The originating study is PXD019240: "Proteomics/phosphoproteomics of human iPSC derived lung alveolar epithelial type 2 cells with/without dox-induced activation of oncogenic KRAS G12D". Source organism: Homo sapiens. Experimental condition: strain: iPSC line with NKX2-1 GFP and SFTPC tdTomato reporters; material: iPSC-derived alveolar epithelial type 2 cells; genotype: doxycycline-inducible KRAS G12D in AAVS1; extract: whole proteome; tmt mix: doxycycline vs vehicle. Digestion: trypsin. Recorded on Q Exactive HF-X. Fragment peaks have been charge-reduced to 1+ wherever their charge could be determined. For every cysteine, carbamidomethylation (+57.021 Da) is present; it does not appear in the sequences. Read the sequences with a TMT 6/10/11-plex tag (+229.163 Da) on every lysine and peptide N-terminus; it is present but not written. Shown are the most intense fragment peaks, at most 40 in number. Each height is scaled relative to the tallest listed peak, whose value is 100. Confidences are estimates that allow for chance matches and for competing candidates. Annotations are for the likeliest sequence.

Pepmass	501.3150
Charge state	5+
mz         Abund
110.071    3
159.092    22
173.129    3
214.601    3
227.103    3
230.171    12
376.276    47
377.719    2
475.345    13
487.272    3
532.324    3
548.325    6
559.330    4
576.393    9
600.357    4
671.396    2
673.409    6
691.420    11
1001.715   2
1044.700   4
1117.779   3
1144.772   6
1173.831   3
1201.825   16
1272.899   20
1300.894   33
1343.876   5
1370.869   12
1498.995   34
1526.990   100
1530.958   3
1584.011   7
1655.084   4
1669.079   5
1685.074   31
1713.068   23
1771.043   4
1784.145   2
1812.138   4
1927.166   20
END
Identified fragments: 376.276 is y1 +K, 475.345 is y2 +V, 576.393 is y3 +T, 691.420 is y4 +D, 1201.825 is b5, 1300.894 is b6 +V, 1526.990 is b8 +PE, 1713.068 is b9 +W, 1812.138 is b10 +V, 1927.166 is b11 +D, 673.409 is y4-H2O, 1173.831 is a5, 1272.899 is a6, 1498.995 is a8, 1685.074 is a9, 1784.145 is a10, 227.103 is internal PE, 159.092 is imm W, 230.171 is cleaved tag
Top hit: SGKLKVPEWVDTVK [99%]
PTMs: only the fixed ones
Calculated mass: 2501.5393 Da
Mass error: -0.3 ppm
Share of listed intensity explained: 82%
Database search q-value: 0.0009
Protein: Small ribosomal subunit protein eS19 (RPS19, P39019)
Position in protein: 25-38
Taxon: Homo sapiens